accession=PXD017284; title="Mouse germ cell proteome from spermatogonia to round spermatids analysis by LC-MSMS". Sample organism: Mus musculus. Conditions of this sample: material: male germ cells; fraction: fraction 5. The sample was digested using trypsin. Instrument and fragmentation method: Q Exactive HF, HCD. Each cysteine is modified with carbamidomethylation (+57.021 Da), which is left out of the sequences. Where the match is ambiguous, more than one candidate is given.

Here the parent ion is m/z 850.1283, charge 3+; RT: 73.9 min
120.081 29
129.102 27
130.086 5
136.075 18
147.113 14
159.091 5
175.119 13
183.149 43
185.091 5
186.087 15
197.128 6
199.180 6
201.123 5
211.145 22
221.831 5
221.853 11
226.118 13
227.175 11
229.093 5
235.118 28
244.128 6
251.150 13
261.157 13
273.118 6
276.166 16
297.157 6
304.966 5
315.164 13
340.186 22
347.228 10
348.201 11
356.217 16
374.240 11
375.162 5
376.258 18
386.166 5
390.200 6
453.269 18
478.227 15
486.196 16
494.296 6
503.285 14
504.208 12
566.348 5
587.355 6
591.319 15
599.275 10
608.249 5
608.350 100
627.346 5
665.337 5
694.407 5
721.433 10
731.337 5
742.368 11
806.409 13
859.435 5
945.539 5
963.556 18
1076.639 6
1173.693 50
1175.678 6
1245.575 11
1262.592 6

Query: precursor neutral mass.
2547.363 Da [(m/z − 1.00728) × 3].

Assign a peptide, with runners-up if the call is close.
QGSFTIDKPSSNIPIELIPHINK, probability 99%

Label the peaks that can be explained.
120.081 = immonium F | 129.102 = y1-18 | 130.086 = y1-17 | 147.113 = y1 | 183.149 = int(IP-28) | 185.091 = int(PS) | 186.087 = b2 | 199.180 = int(LI-28) | 211.145 = int(IP) | 227.175 = int(LI) | 235.118 = int(PH) | 244.128 = y2-17 | 251.150 = int(HI) | 261.157 = y2 | 273.118 = b3 | 297.157 = int(SNI-18) | 315.164 = int(SNI) | 340.186 = int(PIE) | 348.201 = int(IPH) | 356.217 = int(IEL) | 374.240 = y3 | 386.166 = int(PSSN) | 453.269 = int(IPIE) | 504.208 = b5-17 | 587.355 = y10^2 | 591.319 = y5-17 | 608.350 = y5 | 721.433 = y6 | 731.337 = b7-18 | 859.435 = b8-18 | 945.539 = y8-18 | 963.556 = y8 | 1076.639 = y9 | 1173.693 = y10 | 1245.575 = b12-17 | 1262.592 = b12

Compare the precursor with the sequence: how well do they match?
Using the theoretical m/z of 850.1305, one obtains an error of -2.6 ppm.

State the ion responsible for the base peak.
That's y5 at m/z 608.350, in other words the last 5 residues (PHINK), charge 1+.

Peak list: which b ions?
b2, b3 and b12.

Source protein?
Centrosomal protein of 170 kDa (Cep170, Q6A065), residues 827 to 849.